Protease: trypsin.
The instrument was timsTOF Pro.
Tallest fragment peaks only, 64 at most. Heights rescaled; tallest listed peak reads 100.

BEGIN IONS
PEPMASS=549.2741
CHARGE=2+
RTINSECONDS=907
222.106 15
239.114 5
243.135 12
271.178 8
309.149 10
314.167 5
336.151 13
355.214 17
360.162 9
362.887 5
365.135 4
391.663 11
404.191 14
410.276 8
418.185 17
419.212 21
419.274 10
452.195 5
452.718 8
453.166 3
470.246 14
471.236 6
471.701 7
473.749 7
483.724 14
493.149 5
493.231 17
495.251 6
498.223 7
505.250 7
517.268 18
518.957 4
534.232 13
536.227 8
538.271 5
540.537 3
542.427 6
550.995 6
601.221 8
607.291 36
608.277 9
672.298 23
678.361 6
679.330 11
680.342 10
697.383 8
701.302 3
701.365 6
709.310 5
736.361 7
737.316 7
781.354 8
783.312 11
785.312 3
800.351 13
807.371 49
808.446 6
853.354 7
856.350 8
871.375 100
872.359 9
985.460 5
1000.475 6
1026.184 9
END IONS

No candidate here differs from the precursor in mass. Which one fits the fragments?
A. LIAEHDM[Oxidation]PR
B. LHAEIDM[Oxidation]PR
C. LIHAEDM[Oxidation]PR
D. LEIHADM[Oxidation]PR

Answer A: LIAEHDM[Oxidation]PR.

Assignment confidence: secure
Fragment ions: 336.151 y(5)(2+), 391.663 y(6)-H2O(2+), 419.212 y(3), 483.724 y(8)-H2O(2+), 534.232 y(4), 679.330 b(6), 783.312 y(6)-NH3, 800.351 y(6), 853.354 y(7)-H2O, 871.375 y(7)